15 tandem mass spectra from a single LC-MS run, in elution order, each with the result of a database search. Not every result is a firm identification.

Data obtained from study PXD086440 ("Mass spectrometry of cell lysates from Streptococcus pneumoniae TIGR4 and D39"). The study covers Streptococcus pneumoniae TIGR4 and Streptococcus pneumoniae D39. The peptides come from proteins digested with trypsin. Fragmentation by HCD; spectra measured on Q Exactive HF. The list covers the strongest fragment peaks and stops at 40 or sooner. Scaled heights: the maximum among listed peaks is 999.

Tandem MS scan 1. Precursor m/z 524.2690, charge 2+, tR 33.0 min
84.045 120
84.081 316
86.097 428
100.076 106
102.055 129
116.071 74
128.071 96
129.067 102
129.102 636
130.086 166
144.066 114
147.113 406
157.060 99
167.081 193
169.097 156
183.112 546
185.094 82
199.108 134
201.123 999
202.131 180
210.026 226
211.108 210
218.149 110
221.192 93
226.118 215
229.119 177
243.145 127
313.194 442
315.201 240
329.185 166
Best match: not identified

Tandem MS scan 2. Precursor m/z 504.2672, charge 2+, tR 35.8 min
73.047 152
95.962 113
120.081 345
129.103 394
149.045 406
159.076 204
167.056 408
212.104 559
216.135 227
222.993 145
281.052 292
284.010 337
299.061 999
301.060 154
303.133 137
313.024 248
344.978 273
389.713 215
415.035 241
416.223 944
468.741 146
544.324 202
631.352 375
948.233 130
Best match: ASAFSKPSGR [confident, 99%]
Monoisotopic mass: 1006.5196 Da; Bonds covered: 6 of 9; Protein's organism: Streptococcus pneumoniae; Order taken from the database: P7-R10
Matched peaks:
* 416.223 = y4
* 544.324 = y5
* 631.352 = y6
* 389.713 = y7^2+
* 468.741 = y9^2+
* 159.076 = b2
* 212.104 = b3-18
* 120.081 = immonium F

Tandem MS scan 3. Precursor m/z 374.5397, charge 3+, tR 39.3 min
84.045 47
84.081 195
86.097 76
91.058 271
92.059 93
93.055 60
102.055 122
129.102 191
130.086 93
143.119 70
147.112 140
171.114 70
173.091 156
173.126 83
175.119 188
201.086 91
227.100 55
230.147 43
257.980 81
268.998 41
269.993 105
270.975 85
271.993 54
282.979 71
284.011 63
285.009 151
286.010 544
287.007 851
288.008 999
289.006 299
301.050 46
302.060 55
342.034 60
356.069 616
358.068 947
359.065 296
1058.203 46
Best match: none found

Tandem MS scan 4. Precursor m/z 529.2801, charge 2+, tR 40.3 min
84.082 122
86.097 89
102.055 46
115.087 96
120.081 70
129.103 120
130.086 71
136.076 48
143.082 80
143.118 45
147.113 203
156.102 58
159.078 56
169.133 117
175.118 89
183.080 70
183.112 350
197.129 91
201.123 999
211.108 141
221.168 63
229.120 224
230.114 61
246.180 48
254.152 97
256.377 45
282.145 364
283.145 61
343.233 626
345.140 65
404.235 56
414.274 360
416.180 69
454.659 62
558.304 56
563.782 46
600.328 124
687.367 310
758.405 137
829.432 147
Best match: EVAASADAPVK [confident, 99%]
Monoisotopic mass: 1056.5451 Da; Bonds covered: 8 of 10; Protein's organism: Streptococcus pneumoniae; Order taken from the database: E1-V2, A6-D7
Matched peaks:
* 147.113 = y1
* 246.180 = y2
* 343.233 = y3
* 414.274 = y4
* 600.328 = y6
* 687.367 = y7
* 758.405 = y8
* 829.432 = y9
* 229.120 = b2
* 129.103 = y1-18
* 130.086 = y1-17
* 211.108 = b2-18
* 282.145 = b3-18
* 102.055 = a1
* 201.123 = a2
* 115.087 = AA-28 internal
* 143.082 = AA internal
* 159.078 = AS internal
* 169.133 = PV-28 internal
* 197.129 = PV internal
* 230.114 = AAS internal
* 345.140 = ASAD internal
* 84.082 = immonium K-17

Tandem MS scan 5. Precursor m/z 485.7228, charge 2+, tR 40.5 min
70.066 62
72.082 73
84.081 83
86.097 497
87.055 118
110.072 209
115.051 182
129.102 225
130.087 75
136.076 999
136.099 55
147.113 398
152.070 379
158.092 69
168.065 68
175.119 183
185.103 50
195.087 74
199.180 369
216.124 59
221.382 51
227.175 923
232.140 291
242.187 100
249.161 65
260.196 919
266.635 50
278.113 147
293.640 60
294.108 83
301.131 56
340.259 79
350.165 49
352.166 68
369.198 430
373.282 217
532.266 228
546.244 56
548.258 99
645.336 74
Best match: unidentified

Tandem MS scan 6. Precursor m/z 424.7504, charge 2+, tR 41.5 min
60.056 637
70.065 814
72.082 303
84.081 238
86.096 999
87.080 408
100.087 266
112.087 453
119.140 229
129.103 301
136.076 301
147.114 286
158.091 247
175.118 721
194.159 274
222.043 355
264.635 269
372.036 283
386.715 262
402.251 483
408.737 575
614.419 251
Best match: unassigned

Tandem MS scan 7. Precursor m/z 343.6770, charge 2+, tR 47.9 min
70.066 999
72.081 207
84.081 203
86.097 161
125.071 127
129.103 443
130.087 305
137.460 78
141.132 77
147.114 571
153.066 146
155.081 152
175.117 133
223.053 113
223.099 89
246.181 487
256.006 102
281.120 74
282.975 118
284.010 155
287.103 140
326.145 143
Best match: unassigned

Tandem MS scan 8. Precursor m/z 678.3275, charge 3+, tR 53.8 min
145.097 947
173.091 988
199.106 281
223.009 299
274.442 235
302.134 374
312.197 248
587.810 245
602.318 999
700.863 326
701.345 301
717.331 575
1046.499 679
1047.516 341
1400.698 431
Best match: TAEETTPEKSELDLANER [fairly confident, 90%]
Monoisotopic mass: 2031.9597 Da; Bonds covered: 6 of 17; Protein's organism: Streptococcus pneumoniae; Order taken from the database: T1-A2, E4-T6, P7-E8, S10-D13, L14-R18
Matched peaks:
* 602.318 = y5
* 1046.499 = y9
* 587.810 = y10^2+
* 1400.698 = y12
* 700.863 = y12^2+
* 173.091 = b2
* 302.134 = b3
* 145.097 = a2
* 199.106 = TP internal

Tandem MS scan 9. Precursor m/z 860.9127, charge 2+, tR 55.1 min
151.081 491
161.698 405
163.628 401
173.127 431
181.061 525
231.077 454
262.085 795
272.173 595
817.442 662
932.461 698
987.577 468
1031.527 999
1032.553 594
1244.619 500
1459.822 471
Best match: NM[Oxidation]SQNVVDTTELTPR [fairly confident, 90%]
Monoisotopic mass: 1719.8098 Da; Bonds covered: 5 of 14; Protein's organism: Streptococcus pneumoniae; Order taken from the database: N1-M2, S3-V6, T9-T13, P14-R15
Matched peaks:
* 272.173 = y2
* 817.442 = y7
* 932.461 = y8
* 1031.527 = y9
* 262.085 = b2

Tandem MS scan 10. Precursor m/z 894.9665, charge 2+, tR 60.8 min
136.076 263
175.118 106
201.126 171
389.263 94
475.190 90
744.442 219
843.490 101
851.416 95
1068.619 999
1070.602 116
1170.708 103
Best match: EVYNNTPQVNQITLR [fairly confident, 90%]
Monoisotopic mass: 1787.9166 Da; Bonds covered: 4 of 14; Protein's organism: Streptococcus pneumoniae; Order taken from the database: E1-T6, P7-Q8, N10-L14
Matched peaks:
* 175.118 = y1
* 744.442 = y6
* 843.490 = y7
* 1068.619 = y9
* 201.126 = a2
* 136.076 = immonium Y

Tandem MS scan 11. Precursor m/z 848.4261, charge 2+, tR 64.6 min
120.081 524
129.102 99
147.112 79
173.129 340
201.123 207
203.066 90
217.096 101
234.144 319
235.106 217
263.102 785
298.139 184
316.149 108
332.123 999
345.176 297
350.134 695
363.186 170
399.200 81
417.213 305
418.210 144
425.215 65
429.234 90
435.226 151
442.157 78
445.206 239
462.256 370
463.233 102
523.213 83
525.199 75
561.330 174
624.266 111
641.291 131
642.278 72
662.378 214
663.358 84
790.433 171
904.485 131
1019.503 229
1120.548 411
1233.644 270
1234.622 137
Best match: FDSILTDNGATVVESK [confident, 99%]
Monoisotopic mass: 1694.8363 Da; Bonds covered: 13 of 15; Protein's organism: Streptococcus pneumoniae; Order taken from the database: F1-D2, G9-A10
Matched peaks:
* 147.112 = y1
* 234.144 = y2
* 363.186 = y3
* 462.256 = y4
* 561.330 = y5
* 662.378 = y6
* 790.433 = y8
* 904.485 = y9
* 1019.503 = y10
* 1120.548 = y11
* 1233.644 = y12
* 263.102 = b2
* 350.134 = b3
* 129.102 = y1-18
* 345.176 = y3-18
* 332.123 = b3-18
* 445.206 = b4-18
* 235.106 = a2
* 173.129 = SI-28 internal
* 201.123 = SI internal
* 203.066 = DS internal
* 298.139 = DSI-18 internal
* 316.149 = DSI internal
* 429.234 = DSIL internal
* 120.081 = immonium F

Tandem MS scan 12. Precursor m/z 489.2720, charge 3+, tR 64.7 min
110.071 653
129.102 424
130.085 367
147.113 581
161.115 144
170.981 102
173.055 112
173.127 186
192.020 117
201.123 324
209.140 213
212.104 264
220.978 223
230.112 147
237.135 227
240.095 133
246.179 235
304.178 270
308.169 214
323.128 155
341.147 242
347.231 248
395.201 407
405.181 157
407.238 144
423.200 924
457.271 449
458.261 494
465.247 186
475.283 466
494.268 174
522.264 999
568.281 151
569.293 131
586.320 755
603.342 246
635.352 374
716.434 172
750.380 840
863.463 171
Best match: unassigned

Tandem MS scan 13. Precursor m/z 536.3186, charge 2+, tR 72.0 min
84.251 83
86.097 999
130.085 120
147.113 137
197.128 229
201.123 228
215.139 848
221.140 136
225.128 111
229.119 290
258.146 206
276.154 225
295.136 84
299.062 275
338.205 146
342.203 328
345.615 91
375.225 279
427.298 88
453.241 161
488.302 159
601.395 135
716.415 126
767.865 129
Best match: EILDLIVEK [confident, 99%]
Monoisotopic mass: 1070.6223 Da; Bonds covered: 6 of 8; Protein's organism: Streptococcus pneumoniae; Order taken from the database: E1-L3
Matched peaks:
* 147.113 = y1
* 276.154 = y2
* 375.225 = y3
* 488.302 = y4
* 601.395 = y5
* 716.415 = y6
* 130.085 = y1-17
* 258.146 = y2-18
* 225.128 = b2-18
* 338.205 = b3-18
* 453.241 = b4-18
* 215.139 = a2
* 201.123 = LD-28 internal
* 229.119 = LD internal
* 342.203 = ILD internal
* 86.097 = immonium L/I

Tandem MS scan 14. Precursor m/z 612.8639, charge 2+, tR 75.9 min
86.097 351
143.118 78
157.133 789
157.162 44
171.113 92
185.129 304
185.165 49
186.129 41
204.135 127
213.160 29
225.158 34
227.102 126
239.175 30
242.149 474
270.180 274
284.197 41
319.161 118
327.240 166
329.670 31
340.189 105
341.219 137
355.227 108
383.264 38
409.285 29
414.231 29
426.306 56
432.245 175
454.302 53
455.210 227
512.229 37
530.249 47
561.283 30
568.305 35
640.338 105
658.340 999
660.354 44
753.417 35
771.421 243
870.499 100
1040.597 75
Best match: none found

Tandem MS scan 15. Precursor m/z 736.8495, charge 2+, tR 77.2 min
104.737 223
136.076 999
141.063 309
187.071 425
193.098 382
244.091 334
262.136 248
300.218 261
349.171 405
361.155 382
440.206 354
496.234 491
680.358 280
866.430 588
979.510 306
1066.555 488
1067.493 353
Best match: ADGYSLADALFSDK [confident, 99%]
Monoisotopic mass: 1471.6831 Da; Bonds covered: 9 of 13; Protein's organism: Streptococcus pneumoniae; Order taken from the database: A1-D2, A7-D8, A9-L10, D13-K14
Matched peaks:
* 262.136 = y2
* 349.171 = y3
* 496.234 = y4
* 680.358 = y6
* 866.430 = y8
* 979.510 = y9
* 1066.555 = y10
* 187.071 = b2
* 244.091 = b3
* 136.076 = immonium Y